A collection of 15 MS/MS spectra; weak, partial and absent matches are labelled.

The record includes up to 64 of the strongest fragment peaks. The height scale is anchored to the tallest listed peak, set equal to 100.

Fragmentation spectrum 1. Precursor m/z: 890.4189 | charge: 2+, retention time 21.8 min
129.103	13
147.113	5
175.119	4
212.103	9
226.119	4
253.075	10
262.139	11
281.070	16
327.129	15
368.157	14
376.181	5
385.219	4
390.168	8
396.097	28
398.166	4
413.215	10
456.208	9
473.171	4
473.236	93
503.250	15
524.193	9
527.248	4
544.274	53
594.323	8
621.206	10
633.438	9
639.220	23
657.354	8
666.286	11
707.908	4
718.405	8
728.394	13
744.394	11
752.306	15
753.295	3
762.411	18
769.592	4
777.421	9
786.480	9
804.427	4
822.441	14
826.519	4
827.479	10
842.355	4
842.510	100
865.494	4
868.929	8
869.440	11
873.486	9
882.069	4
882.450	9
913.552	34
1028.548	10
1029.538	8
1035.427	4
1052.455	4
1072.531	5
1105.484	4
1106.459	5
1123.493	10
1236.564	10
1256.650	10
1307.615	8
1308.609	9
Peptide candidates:
1. C(pyrocam)HDKDINSVAIAPNDK 0.75
2. something else 0.25
Identified fragments:
- y1-H2O, 129.10
- y1, 147.11
- PN internal, 212.10
- a2, 253.08
- y2, 262.14
- b2, 281.07
- PND internal, 327.13
- y3, 376.18
- b3, 396.10
- APND internal, 398.17
- y4-NH3, 456.21
- y4, 473.24
- b4, 524.19
- y5-NH3, 527.25
- y5, 544.27
- b5-H2O, 621.21
- b5, 639.22
- y6, 657.35
- y7, 728.39
- b6, 752.31
- y10, 1028.55
- b9-NH3, 1035.43
- b9, 1052.46
- b10-H2O, 1105.48
- b10-NH3, 1106.46
- b10, 1123.49
- b11, 1236.56
- y12, 1256.65
- b12, 1307.62
- b12 13C, 1308.61

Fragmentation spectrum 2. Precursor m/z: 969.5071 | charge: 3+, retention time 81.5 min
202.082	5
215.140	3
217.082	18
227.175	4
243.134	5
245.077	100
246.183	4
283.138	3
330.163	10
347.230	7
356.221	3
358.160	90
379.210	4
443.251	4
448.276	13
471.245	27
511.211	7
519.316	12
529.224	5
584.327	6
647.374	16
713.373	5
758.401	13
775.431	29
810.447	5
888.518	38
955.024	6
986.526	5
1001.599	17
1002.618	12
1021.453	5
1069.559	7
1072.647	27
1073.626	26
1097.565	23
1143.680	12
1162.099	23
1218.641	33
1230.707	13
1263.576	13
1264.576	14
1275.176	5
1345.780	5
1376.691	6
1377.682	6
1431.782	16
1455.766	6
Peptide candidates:
1. DELILEGNDIELVSNSAALIQQATTVK and a sodium ion in place of a proton (+21.982 Da), position not fixed by the fragments 0.90
From protein: Large ribosomal subunit protein uL6 (RPL9, P32969)
Location: 142-168
Identified fragments:
- SN internal, 202.08
- EL-CO internal, 215.14
- a2, 217.08
- LI internal, 227.18
- EL internal, 243.13
- b2, 245.08
- y2, 246.18
- a3, 330.16
- y3, 347.23
- ELI internal, 356.22
- b3, 358.16
- y7-H2O++, 379.21
- a4, 443.25
- y4, 448.28
- b4, 471.25
- y5, 519.32
- b5, 584.33
- y6, 647.37
- b6, 713.37
- y7-NH3, 758.40
- y7, 775.43
- y8, 888.52
- y9, 1001.60
- b9, 1021.45
- y10, 1072.65
- y21++, 1097.57
- y11, 1143.68
- y22++, 1162.10
- y23++, 1218.64
- y12, 1230.71
- b11, 1263.58
- b11 13C, 1264.58
- y24++, 1275.18
- y14, 1431.78

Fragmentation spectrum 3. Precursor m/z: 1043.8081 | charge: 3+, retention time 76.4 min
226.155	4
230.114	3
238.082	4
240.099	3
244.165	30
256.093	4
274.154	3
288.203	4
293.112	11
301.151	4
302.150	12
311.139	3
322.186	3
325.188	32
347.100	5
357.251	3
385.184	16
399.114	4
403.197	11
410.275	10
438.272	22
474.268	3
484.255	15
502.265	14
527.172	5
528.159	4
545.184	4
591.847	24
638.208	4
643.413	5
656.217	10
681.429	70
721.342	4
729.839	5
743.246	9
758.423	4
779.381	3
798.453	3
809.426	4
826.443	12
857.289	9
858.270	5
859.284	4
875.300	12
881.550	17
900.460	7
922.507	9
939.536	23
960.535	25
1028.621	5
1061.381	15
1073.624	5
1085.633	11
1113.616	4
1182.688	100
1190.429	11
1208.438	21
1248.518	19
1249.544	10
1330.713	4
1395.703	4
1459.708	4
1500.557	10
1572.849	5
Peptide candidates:
1. QGDDEQSDWFYEGEC(cam)VPGFTVPNLLPK as its M+2 isotope 0.90
PTMs: carbamidomethylation on C15
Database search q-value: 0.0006
From protein: G patch domain-containing protein 2-like (GPATCH2L, Q9NWQ4)
Location: 242-268
Identified fragments:
- y2-H2O, 226.16
- y2, 244.17
- YE internal, 293.11
- PGF internal, 302.15
- FY internal, 311.14
- PNL internal, 325.19
- GEC(cam) internal, 347.10
- y3, 357.25
- b4-NH3, 399.11
- PGFT internal, 403.20
- PNLL internal, 438.27
- PGFTV internal, 502.27
- b5-H2O, 527.17
- b5-NH3, 528.16
- b5, 545.18
- y11++, 591.85
- b6-NH3, 656.22
- y6, 681.43
- b7-NH3, 743.25
- b8-H2O, 857.29
- b8-NH3, 858.27
- b8, 875.30
- y8, 881.55
- y9, 1028.62
- b9, 1061.38
- y10, 1085.63
- y11, 1182.69
- b10-H2O, 1190.43
- b10, 1208.44
- b12, 1500.56

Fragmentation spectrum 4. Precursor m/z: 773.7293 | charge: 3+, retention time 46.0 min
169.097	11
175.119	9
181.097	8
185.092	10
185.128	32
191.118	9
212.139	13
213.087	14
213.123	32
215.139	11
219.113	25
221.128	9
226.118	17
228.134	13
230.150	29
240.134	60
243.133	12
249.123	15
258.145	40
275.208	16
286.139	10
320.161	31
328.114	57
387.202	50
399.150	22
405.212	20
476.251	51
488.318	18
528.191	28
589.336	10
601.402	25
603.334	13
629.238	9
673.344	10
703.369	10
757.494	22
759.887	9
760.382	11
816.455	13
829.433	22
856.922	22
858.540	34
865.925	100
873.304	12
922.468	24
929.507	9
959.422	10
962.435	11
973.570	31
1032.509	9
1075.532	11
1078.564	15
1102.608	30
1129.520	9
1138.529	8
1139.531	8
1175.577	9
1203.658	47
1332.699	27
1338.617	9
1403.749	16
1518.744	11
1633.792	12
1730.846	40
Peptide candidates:
1. (cam)-VTFALPDDAETEDTGVLNVKK 0.70
2. something else 0.30
Identified fragments:
- PD-CO internal, 185.09
- AL internal, 185.13
- FA-CO internal, 191.12
- PD internal, 213.09
- FA internal, 219.11
- TF-CO internal, 221.13
- LN internal, 228.13
- a2, 230.15
- b2-H2O, 240.13
- TF internal, 249.12
- b2, 258.15
- y2, 275.21
- TFA internal, 320.16
- PDD internal, 328.11
- b3-H2O, 387.20
- PDDA internal, 399.15
- b3, 405.21
- b4, 476.25
- y4, 488.32
- PDDAE internal, 528.19
- b5, 589.34
- y5, 601.40
- PDDAET internal, 629.24
- y7, 757.49
- y14++, 759.89
- y14++ 13C, 760.38
- y16-H2O++, 856.92
- y8, 858.54
- y16++, 865.93
- y17++, 922.47
- y9, 973.57
- y10, 1102.61
- y11, 1203.66
- y12, 1332.70
- y13, 1403.75
- y15, 1633.79
- y16, 1730.85

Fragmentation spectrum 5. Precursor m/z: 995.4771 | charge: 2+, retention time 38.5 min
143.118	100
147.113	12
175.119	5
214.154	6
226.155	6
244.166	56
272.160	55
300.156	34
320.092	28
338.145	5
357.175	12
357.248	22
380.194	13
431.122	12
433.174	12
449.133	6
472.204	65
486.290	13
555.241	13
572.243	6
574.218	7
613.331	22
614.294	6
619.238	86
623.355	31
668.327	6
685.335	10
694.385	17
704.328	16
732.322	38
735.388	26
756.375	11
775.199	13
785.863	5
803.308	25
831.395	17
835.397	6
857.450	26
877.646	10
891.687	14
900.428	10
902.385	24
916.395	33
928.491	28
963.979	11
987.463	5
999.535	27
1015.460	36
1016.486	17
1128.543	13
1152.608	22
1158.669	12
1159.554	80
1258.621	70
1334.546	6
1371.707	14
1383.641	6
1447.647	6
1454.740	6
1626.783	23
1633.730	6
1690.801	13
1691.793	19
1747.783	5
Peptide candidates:
1. (cam)-IEGDM(ox)IVC(cam)AAYAHELPK 0.75
2. something else 0.25
Identified fragments:
- a1, 143.12
- y1, 147.11
- y2-H2O, 226.16
- y2, 244.17
- a2, 272.16
- b2, 300.16
- GDM(ox) internal, 320.09
- AHE internal, 338.15
- b3, 357.18
- y3, 357.25
- HEL internal, 380.19
- GDM(ox)I internal, 433.17
- EGDM(ox) internal, 449.13
- b4, 472.20
- y4, 486.29
- b5-CH4SO, 555.24
- b5, 619.24
- y5, 623.36
- b6-CH4SO, 668.33
- y6, 694.39
- a6, 704.33
- b6, 732.32
- b7, 831.40
- y7, 857.45
- y8, 928.49
- y9, 999.54
- y10, 1159.55
- y11, 1258.62
- y12, 1371.71
- y13-CH4SO, 1454.74
- y15-CH4SO, 1626.78
- b14, 1633.73
- y15, 1690.80
- y15 13C, 1691.79

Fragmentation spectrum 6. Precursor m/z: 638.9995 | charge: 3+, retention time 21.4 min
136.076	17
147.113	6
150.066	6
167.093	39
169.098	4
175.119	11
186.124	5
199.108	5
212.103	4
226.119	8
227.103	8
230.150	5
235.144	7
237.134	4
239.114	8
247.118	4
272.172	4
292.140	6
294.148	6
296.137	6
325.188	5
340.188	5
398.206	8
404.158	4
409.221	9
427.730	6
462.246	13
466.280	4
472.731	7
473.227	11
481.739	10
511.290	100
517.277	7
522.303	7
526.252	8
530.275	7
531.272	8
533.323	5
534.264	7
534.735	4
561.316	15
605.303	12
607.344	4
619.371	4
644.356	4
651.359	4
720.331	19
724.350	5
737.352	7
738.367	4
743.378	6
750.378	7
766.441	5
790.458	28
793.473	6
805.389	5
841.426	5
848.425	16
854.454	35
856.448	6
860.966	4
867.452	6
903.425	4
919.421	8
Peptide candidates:
1. H(cam)PELADKNVPNLHVM(ox)K 0.50
2. (cam)-HPELADKNVPNLHVM(ox)K 0.20
3. something else 0.30
The site of the modification is ambiguous.
Identified fragments, taking the likeliest candidate:
- y1, 147.11
- a1, 167.09
- y2-CH4SO, 230.15
- b2, 292.14
- y2, 294.15
- PNL internal, 325.19
- PEL internal, 340.19
- y7++, 427.73
- PNLH internal, 462.25
- y4-CH4SO, 466.28
- b8-H2O++, 472.73
- b8-NH3++, 473.23
- b8++, 481.74
- PELAD internal, 526.25
- y4, 530.28
- b9++, 531.27
- b4, 534.26
- PNLHV internal, 561.32
- b5, 605.30
- b6, 720.33
- y7-CH4SO, 790.46
- b7, 848.43
- y7, 854.45

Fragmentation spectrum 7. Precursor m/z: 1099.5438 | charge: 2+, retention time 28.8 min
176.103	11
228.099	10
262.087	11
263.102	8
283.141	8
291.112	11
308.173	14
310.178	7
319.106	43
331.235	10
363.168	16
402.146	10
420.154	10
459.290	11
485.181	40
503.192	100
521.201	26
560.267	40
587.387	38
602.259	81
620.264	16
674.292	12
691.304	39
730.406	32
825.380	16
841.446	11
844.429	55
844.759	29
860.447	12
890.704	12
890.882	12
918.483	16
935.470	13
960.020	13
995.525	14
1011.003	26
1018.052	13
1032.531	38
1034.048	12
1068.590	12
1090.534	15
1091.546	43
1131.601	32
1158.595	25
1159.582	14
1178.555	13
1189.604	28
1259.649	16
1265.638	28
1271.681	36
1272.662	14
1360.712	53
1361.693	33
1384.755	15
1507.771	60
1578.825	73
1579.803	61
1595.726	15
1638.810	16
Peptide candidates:
1. (cam)-TC(cam)TTVAFTQVNSEDKGALAK 0.75
2. something else 0.25
Identified fragments:
- C(cam)T internal, 262.09
- a2, 291.11
- b2, 319.11
- y3, 331.24
- b3-H2O, 402.15
- b3, 420.15
- y5, 459.29
- b4-H2O, 503.19
- b4, 521.20
- y6, 587.39
- b5-H2O, 602.26
- b5, 620.26
- b6, 691.30
- y9, 918.48
- y10, 1032.53
- prec-H2O++, 1090.53
- y11, 1131.60
- y12, 1259.65
- y13, 1360.71
- y14, 1507.77
- y15, 1578.83

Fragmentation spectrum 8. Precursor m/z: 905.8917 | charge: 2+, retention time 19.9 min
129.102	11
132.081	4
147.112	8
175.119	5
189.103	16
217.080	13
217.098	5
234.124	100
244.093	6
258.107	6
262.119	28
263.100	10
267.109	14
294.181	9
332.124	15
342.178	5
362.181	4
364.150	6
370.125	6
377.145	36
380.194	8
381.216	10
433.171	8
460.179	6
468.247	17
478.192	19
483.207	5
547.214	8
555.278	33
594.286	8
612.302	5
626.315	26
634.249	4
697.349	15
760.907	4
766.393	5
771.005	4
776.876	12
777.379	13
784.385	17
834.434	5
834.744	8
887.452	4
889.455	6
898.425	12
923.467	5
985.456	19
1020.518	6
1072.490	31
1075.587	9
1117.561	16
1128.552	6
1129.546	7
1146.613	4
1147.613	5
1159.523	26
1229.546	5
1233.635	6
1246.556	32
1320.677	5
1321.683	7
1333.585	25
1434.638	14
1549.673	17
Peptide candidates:
1. (cam)-GFDTSSSSSNSAASSSFK 0.70
2. something else 0.30
Identified fragments:
- y1-H2O, 129.10
- y1, 147.11
- DT internal, 217.08
- a2, 234.12
- b2, 262.12
- FD internal, 263.10
- y2, 294.18
- FDT internal, 364.15
- b3, 377.15
- y3, 381.22
- b4-H2O, 460.18
- y4, 468.25
- b4, 478.19
- b5-H2O, 547.21
- y5, 555.28
- y6, 626.32
- b6-H2O, 634.25
- y7, 697.35
- y8, 784.39
- y9, 898.43
- y10, 985.46
- y11, 1072.49
- y12, 1159.52
- y13, 1246.56
- y14, 1333.59
- y15, 1434.64
- y16, 1549.67

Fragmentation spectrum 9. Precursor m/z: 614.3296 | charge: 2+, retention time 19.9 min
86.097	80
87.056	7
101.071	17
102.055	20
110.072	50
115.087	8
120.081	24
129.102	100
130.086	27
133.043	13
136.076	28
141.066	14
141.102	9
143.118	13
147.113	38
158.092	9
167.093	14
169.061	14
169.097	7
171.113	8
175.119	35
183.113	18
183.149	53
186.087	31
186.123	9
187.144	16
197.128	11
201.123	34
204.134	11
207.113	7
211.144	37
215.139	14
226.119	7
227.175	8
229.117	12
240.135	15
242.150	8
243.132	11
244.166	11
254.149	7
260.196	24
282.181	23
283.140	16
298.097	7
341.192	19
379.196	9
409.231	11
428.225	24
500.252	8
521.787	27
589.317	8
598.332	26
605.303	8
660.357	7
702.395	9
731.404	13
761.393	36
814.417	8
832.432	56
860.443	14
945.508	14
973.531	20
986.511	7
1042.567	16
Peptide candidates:
1. ANPLAYGISH(cam)K 0.75
2. something else 0.25
Identified fragments:
- imm L/I, 86.10
- imm N, 87.06
- imm H, 110.07
- y1-H2O, 129.10
- y1-NH3, 130.09
- imm Y, 136.08
- GI-CO internal, 143.12
- y1, 147.11
- a2, 158.09
- b2-NH3, 169.06
- GI internal, 171.11
- IS-H2O internal, 183.11
- PL-CO internal, 183.15
- b2, 186.09
- IS internal, 201.12
- PL internal, 211.14
- PLA internal, 282.18
- b3, 283.14
- y2, 341.19
- b4-NH3, 379.20
- y3, 428.23
- y9++, 521.79
- y5, 598.33
- y6, 761.39
- y7-H2O, 814.42
- y7, 832.43
- y8, 945.51
- y9, 1042.57

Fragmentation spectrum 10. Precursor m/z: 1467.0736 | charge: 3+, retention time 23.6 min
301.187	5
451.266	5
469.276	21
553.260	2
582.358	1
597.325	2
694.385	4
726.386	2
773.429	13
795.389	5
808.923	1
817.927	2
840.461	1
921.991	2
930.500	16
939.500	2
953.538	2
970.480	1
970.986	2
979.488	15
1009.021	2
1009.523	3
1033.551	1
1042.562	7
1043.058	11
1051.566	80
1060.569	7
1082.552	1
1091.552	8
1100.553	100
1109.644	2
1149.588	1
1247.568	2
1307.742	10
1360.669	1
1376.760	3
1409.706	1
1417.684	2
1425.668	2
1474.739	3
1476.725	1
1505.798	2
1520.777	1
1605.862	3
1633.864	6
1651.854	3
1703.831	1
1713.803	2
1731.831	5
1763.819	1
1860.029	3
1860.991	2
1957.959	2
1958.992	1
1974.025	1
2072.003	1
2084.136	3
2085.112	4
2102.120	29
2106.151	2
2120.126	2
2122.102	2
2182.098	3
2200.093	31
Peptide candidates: no confident match

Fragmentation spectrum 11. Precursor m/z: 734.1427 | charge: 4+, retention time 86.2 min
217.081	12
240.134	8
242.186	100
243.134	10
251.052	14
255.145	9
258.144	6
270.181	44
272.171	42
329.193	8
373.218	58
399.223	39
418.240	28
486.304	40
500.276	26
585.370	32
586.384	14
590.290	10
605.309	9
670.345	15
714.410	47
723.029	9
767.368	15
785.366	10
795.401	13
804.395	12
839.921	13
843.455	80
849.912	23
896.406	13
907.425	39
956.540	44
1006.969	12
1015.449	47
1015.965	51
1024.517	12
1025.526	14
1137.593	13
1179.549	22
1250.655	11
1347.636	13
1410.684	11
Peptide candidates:
1. (cam)-VLETPQEIHTVSSEAVSLLEEVITPR 0.40
2. something else 0.60
Identified fragments:
- SE internal, 217.08
- AVS-H2O internal, 240.13
- a2, 242.19
- LE internal, 243.13
- y2-NH3, 255.15
- AVS internal, 258.14
- b2, 270.18
- y2, 272.17
- y3, 373.22
- b3, 399.22
- y4, 486.30
- b4, 500.28
- y5, 585.37
- y6, 714.41
- b14-H2O++, 795.40
- b14++, 804.40
- b15++, 839.92
- y7, 843.46
- y8, 956.54

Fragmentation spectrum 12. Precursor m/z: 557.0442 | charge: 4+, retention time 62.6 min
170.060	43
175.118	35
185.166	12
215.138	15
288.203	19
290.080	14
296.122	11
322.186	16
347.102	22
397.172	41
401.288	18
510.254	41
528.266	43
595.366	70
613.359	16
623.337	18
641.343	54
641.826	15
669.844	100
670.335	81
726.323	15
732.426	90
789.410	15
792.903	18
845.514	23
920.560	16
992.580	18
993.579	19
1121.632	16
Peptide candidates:
1. LPSETIFVGC(cam)EFLHH(cam)LLR 0.70
2. something else 0.30
Identified fragments:
- y1, 175.12
- TI internal, 215.14
- y2, 288.20
- C(cam)E internal, 290.08
- GC(cam)E internal, 347.10
- y3, 401.29
- b5-H2O, 510.25
- b5, 528.27
- y4, 595.37
- a6, 613.36
- b6-H2O, 623.34
- b6, 641.34
- y10++, 669.84
- y5, 732.43
- y12++, 792.90
- y6, 845.51
- y7, 992.58
- y7 13C, 993.58
- y8, 1121.63

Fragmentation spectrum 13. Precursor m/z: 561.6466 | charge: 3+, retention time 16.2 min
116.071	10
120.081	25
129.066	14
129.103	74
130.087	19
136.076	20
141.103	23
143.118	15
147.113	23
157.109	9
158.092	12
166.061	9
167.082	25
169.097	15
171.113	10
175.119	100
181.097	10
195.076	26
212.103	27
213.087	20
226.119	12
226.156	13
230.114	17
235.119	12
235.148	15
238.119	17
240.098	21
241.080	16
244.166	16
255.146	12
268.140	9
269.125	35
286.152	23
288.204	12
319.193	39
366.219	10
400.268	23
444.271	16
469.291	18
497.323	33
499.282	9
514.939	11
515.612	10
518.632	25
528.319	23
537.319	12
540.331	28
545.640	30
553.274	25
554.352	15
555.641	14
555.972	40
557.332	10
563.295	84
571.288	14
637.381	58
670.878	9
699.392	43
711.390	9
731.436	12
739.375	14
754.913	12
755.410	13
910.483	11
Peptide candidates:
1. ERPTSPAPH(cam)RPPKR 0.35
2. something else 0.65
Identified fragments:
- y1-H2O, 157.11
- y1-NH3, 158.09
- y1, 175.12
- b2-H2O, 268.14
- b2-NH3, 269.13
- b2, 286.15
- y3, 400.27
- y4, 497.32
- y13+++, 518.63
- b5-H2O, 553.27
- prec-H2O+++, 555.64
- prec-NH3+++, 555.97
- b5, 571.29
- y12++, 699.39
- b7, 739.38
- b13++, 754.91
- b13++ 13C, 755.41

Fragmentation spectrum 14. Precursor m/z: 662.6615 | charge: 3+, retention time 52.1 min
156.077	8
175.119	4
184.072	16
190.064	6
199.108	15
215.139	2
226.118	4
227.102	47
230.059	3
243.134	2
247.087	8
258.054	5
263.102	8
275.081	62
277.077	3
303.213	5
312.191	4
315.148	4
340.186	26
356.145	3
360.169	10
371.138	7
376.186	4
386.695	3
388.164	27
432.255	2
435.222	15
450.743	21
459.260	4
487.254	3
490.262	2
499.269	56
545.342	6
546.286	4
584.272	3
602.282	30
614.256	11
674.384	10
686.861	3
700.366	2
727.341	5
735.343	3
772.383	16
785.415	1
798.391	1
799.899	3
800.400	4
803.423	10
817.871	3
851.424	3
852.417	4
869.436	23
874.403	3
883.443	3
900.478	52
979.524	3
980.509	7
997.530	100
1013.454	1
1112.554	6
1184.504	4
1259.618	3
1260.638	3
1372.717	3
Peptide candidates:
1. (cam)-C(cam)GLPEIFDPPEELERK 0.75
2. something else 0.25
Identified fragments:
- a1, 190.06
- PE-CO internal, 199.11
- EI-CO internal, 215.14
- PE internal, 227.10
- EI internal, 243.13
- a2, 247.09
- FD internal, 263.10
- b2, 275.08
- y2, 303.21
- LPE internal, 340.19
- PEE internal, 356.15
- a3, 360.17
- IFD internal, 376.19
- b3, 388.16
- y3, 432.26
- y7++, 450.74
- PEIF internal, 487.25
- y8-H2O++, 490.26
- y8++, 499.27
- y4, 545.34
- PEIFD internal, 602.28
- b5, 614.26
- y5, 674.38
- y11++, 686.86
- b6, 727.34
- y6-H2O, 785.42
- y13++, 799.90
- y13++ 13C, 800.40
- y6, 803.42
- b7, 874.40
- y7-NH3, 883.44
- y7, 900.48
- y8-H2O, 979.52
- y8-NH3, 980.51
- y8, 997.53
- y9, 1112.55
- y10, 1259.62
- y11, 1372.72

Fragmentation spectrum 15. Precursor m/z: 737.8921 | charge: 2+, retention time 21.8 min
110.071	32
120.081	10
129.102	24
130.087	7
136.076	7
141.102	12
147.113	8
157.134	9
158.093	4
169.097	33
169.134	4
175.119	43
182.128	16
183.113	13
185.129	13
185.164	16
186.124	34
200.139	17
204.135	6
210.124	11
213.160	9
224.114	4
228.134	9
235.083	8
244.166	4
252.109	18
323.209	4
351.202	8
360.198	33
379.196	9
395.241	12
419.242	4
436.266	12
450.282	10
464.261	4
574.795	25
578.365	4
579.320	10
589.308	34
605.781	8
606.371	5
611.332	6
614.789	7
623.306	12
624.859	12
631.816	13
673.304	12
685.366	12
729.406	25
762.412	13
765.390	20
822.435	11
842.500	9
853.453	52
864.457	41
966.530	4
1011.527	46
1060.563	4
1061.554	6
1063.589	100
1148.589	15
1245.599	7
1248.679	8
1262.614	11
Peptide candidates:
1. LVNHFVE(cam)EFKR 0.70
2. something else 0.30
Identified fragments:
- imm H, 110.07
- imm F, 120.08
- y1-NH3, 158.09
- y1, 175.12
- a2, 185.16
- b2, 213.16
- a4, 436.27
- y3, 450.28
- b4, 464.26
- y8++, 574.80
- y4, 579.32
- b5, 611.33
- y9-NH3++, 623.31
- y9++, 631.82
- y5, 765.39
- y6, 864.46
- y7, 1011.53
- y8, 1148.59
- y9-NH3, 1245.60
- y9, 1262.61

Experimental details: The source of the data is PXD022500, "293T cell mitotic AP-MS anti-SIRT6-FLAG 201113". Organism(s): Homo sapiens. Sample conditions: strain: HEK293T; material: cells; treatment: paclitaxel (mitotic arrest); time: mitosis; medium: DMEM with 10% fetal bovine serum; extract: anti-FLAG immunoprecipitation, in-gel digest. Proteolytic enzyme: trypsin. The spectra come from Q Exactive HF, and fragmentation was by HCD.